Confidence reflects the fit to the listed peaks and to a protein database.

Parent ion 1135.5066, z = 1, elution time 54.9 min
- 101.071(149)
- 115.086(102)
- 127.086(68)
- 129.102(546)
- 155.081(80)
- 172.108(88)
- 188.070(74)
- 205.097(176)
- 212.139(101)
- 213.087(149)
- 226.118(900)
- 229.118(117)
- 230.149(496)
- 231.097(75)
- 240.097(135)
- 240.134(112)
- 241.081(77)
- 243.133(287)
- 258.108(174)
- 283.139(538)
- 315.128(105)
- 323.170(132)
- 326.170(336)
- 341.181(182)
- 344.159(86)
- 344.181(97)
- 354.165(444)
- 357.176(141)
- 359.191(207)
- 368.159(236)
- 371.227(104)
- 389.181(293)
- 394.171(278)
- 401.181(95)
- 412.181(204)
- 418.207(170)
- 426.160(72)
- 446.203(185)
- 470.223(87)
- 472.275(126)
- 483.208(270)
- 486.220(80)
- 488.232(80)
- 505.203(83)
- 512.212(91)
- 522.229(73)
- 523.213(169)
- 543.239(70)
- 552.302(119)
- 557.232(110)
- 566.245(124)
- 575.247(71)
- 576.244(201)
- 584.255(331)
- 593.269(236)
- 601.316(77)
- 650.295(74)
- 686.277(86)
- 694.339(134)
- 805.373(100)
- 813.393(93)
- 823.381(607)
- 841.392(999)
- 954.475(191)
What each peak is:
101.071,imm. Q
205.097,y1
229.118,b2
357.176,b3
368.159,y2
486.220,b4
543.239,b5
576.244,y4-17
593.269,y4
650.295,y5
First choice: VEQEGPQYW
Match confidence: 0.90
Not ruled out: none
Mods: none
Calculated monoisotopic mass: 1134.4982 Da
Explained intensity: 12%
Bonds covered: 6 of 8
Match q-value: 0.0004
From protein: HLA class I histocompatibility antigen, alpha chain F (HLA-F, P30511)
Taxon: Homo sapiens
Order not shown by the fragments: V1-E2, P6-Q7

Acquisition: Organism(s): Homo sapiens. The sample: strain: C8166; material: T cell line cells; treatment: uninfected; extract: HLA class I-bound peptides (W6/32 immunoprecipitation). A protease was not used on the sample before the peptides were measured. Measured on Orbitrap Fusion Lumos.